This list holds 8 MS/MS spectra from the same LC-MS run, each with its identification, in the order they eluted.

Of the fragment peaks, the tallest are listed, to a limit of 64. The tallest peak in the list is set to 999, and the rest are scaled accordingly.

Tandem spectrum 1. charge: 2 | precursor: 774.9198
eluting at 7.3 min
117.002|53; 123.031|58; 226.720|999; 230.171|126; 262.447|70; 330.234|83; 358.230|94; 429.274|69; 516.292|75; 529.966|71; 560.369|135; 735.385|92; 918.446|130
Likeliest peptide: (+229.16)-QASGSEEAPSK(+229.16), 0.90
Ion assignments:
230.171,whole tag
330.234,a1
358.230,b1
429.274,b2
516.292,b3
560.369,y3
918.446,b7

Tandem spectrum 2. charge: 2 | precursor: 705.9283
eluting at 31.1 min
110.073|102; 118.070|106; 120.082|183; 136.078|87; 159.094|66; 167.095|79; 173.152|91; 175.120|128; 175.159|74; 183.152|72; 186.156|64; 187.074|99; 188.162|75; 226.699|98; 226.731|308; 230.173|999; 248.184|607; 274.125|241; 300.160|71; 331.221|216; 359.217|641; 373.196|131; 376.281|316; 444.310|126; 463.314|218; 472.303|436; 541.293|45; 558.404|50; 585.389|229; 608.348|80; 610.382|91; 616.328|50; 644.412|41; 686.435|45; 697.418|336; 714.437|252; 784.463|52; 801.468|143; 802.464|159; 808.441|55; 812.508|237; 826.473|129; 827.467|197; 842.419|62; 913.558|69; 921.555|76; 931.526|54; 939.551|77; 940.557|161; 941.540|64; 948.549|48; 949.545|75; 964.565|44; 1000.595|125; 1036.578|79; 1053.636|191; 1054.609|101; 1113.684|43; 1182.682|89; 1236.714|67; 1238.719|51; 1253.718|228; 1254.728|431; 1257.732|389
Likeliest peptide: (+229.16)-ELLESFSK(+229.16), 0.99
Ion assignments:
120.082,immonium F
230.173,whole tag
331.221,a1
359.217,b1
376.281,y1
444.310,a2
463.314,y2
472.303,b2
585.389,b3
610.382,y3
686.435,a4
697.418,y4
714.437,b4
801.468,b5
939.551,y6

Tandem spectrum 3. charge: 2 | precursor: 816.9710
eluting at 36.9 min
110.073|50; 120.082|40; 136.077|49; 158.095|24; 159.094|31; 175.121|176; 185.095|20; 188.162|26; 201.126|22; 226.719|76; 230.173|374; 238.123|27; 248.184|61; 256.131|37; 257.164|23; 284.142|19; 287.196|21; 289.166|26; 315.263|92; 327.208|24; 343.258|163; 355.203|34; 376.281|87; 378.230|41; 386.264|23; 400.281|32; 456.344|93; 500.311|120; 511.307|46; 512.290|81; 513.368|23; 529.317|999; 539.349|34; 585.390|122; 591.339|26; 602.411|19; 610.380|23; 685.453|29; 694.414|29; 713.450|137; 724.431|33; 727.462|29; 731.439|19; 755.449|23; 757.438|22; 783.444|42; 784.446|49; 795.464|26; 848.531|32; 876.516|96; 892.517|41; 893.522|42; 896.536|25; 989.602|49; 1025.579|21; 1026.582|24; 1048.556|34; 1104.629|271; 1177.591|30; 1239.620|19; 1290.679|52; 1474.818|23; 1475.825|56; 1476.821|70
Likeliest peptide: (+229.16)-LLEQYLDPSAVR, 0.99
Ion assignments:
136.077,immonium Y
158.095,y1-NH3
175.121,y1
185.095,internal PS
230.173,whole tag
238.123,internal PSA-H2O
256.131,internal PSA
257.164,y2-NH3
315.263,a1
343.258,b1
355.203,internal PSAV
456.344,b2
511.307,y5-H2O
512.290,y5-NH3
529.317,y5
585.390,b3
685.453,a4
713.450,b4
757.438,y7
848.531,a5
876.516,b5
989.602,b6
1048.556,y9
1104.629,b7
1177.591,y10
1290.679,y11
Likely co-fragmented peptide: (+229.16)-GVNPWIEVDGGVTPANAYK(+229.16) (3+), giving y1 376.281, b2 386.264, b3 500.311, y2 539.349, y3 610.380, y4 724.431, b5 783.444, y5 795.464, y6 892.517, b6 896.536, b7 1025.579

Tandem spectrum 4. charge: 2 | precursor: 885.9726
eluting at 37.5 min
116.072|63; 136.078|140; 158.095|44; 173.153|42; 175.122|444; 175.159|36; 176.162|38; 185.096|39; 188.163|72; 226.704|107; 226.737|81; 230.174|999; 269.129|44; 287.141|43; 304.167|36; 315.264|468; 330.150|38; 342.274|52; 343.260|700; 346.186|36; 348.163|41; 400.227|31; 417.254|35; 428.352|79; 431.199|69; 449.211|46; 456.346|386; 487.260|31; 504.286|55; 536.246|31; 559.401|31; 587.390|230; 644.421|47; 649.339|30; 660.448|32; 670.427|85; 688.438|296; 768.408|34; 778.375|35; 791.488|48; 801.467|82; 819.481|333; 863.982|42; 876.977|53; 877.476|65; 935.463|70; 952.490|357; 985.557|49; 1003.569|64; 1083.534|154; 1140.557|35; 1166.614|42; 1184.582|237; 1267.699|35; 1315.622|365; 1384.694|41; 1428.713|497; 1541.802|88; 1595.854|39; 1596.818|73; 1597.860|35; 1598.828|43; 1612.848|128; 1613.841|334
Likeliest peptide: (+229.16)-IIMTMPSYTSLER, 0.90
Ion assignments:
136.078,immonium Y
158.095,y1-NH3
175.122,y1
185.096,internal PS
230.174,whole tag
287.141,y2-NH3
304.167,y2
315.264,a1
330.150,internal TMP
343.260,b1
346.186,internal IMT
348.163,internal PSY
400.227,y3-NH3
417.254,y3
428.352,a2
449.211,internal PSYT
456.346,b2
487.260,y4-NH3
504.286,y4
536.246,internal PSYTS
587.390,b3
649.339,internal PSYTSL
660.448,a4
670.427,b4-H2O
688.438,b4
768.408,y6
791.488,a5
801.467,b5-H2O
819.481,b5
876.977,p-H2O++
877.476,p-NH3++
935.463,y8-NH3
952.490,y8
985.557,b7-H2O
1003.569,b7
1083.534,y9
1184.582,y10
1315.622,y11
1428.713,y12

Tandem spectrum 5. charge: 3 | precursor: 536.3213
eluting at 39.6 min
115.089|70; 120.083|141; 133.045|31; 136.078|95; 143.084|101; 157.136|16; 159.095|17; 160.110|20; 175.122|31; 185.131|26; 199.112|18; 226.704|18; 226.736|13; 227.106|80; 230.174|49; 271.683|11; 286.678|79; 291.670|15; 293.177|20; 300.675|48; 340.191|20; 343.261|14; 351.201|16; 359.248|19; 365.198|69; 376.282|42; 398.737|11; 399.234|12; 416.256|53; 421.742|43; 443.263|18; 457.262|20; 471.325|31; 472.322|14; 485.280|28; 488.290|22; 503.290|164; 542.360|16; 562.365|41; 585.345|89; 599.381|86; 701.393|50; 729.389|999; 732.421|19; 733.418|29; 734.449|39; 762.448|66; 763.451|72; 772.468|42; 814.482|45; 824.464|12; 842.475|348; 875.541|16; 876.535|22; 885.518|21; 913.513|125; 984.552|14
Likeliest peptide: (+229.16)-LQAGYLFPEIAR, 0.99
Ion assignments:
120.083,immonium F
136.078,immonium Y
175.122,y1
230.174,whole tag
293.177,y5++
343.261,b1
359.248,y3
471.325,b2
472.322,b2 isotope
488.290,y4
542.360,b3
585.345,y5
599.381,b4
732.421,y6
734.449,a5
762.448,b5
875.541,b6

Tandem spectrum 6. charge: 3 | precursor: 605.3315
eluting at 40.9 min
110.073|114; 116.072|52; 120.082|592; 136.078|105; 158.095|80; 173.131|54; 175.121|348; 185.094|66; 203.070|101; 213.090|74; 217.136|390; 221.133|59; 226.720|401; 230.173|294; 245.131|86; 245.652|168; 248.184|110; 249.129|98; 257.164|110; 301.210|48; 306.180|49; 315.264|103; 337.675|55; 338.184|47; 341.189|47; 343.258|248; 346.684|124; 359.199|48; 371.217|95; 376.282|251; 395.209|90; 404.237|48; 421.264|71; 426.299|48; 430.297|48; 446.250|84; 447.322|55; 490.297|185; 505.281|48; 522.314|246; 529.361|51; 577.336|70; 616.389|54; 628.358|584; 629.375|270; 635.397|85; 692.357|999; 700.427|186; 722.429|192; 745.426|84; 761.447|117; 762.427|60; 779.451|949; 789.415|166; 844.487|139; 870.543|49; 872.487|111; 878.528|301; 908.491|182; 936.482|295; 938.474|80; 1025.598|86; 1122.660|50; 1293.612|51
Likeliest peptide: (+229.16)-IM(+15.99)SDPFVGSLTFVR, 0.99
Ion assignments:
120.082,immonium F
158.095,y1-NH3
175.121,y1
185.094,internal DP-CO
203.070,internal SD
213.090,internal DP
217.136,internal PF-CO
221.133,internal TF-CO
230.173,whole tag
245.131,internal PF
249.129,internal TF
257.164,y2-NH3
315.264,a1
343.258,b1
359.199,internal GSLT
404.237,y3-NH3
421.264,y3
426.299,b2-CH4SO
490.297,b2
505.281,y4-NH3
522.314,y4
577.336,b3
628.358,b4-CH4SO
635.397,y5
692.357,b4
722.429,y6
761.447,y7-H2O
762.427,y7-NH3
779.451,y7
789.415,b5
872.487,b6-CH4SO
878.528,y8
908.491,a6
936.482,b6
1025.598,y9
1122.660,y10

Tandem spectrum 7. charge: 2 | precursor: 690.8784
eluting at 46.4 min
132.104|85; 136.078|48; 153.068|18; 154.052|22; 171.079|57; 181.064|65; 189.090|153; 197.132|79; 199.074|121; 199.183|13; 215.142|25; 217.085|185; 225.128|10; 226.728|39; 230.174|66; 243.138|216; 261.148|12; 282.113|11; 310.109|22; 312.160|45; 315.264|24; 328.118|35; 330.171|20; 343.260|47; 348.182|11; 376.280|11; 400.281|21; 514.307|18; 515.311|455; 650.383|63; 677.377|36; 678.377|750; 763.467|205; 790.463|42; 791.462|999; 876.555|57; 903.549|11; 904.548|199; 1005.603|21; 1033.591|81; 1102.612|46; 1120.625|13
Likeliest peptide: (+229.16)-LGDYLIESEL, 0.90
Ion assignments:
132.104,y1
136.078,immonium Y
189.090,internal ES-CO
199.074,internal ES-H2O
217.085,internal ES
230.174,whole tag
243.138,y2-H2O
261.148,y2
315.264,a1
330.171,y3-H2O
343.260,b1
348.182,y3
400.281,b2
515.311,b3
650.383,a4
678.377,b4
763.467,a5
791.462,b5
876.555,a6
904.548,b6
1005.603,a7
1033.591,b7
1102.612,b8-H2O
1120.625,b8

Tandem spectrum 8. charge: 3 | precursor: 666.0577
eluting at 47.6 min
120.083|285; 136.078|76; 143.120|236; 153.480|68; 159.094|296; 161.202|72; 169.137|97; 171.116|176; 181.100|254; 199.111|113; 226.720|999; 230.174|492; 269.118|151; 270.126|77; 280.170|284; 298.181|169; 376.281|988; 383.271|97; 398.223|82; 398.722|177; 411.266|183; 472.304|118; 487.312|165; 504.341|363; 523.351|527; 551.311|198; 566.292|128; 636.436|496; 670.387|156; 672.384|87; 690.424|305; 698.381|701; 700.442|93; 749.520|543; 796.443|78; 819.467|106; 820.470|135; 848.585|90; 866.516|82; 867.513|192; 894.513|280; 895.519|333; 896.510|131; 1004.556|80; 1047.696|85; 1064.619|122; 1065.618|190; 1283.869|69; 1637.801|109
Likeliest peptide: (+229.16)-YTGFPVLGIEWQK(+229.16), 0.99
Ion assignments:
120.083,immonium F
136.078,immonium Y
159.094,immonium W
230.174,whole tag
376.281,y1
383.271,internal VLGI
487.312,y2-NH3
504.341,y2
551.311,b3
670.387,a4
690.424,y3
698.381,b4
819.467,y4
866.516,a6
894.513,b6
1064.619,b8

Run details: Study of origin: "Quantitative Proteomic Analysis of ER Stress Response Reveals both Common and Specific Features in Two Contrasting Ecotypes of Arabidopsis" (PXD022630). The biological material was derived from Arabidopsis thaliana. Sample details: material: whole seedlings. Enzymatic digestion was performed using trypsin. Instrument: Q Exactive, HCD.